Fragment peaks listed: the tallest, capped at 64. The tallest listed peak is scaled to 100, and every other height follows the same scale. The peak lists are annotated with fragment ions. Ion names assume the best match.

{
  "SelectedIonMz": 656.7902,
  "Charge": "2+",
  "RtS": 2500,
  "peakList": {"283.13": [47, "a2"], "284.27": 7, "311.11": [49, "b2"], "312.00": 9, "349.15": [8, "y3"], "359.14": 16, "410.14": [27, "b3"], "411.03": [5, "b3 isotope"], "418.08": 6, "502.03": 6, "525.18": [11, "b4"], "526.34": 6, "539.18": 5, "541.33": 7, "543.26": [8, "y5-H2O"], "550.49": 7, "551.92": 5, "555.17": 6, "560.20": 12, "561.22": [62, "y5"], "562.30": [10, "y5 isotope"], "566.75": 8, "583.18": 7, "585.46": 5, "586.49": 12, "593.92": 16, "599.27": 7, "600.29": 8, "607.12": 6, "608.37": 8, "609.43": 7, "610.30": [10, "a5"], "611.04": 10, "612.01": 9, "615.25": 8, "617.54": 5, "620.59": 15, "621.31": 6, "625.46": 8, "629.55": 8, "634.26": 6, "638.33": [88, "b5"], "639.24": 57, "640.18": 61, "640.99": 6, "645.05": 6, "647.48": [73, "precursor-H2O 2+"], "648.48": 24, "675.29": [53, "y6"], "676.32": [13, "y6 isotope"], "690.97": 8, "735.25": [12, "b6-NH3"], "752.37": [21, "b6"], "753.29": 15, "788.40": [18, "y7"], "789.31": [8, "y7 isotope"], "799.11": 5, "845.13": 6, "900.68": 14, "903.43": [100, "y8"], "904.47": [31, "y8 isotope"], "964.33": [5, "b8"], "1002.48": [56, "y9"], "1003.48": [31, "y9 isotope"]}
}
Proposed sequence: M[+31.9898]FVDLNPDSDK, probable
Mods: dioxidation on M1 | Molecular formula: C55H85N13O22S | Monoisotopic mass: 1311.5653 Da | Matched intensity: 62% | Bonds covered: 6 of 10 | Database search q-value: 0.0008 | Observed mass: 1311.566 Da | Order taken from the database: M1-F2, P7-D8, S9-K11

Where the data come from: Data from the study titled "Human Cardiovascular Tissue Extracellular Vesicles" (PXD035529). Experimental condition: organism: Homo sapiens; material: carotid artery tissue extracellular vesicles. Digestion enzyme: trypsin. Precursors were fragmented using CID; instrument: Orbitrap Fusion Lumos. Fragments were measured at unit resolution, so match them within 0.5 m/z.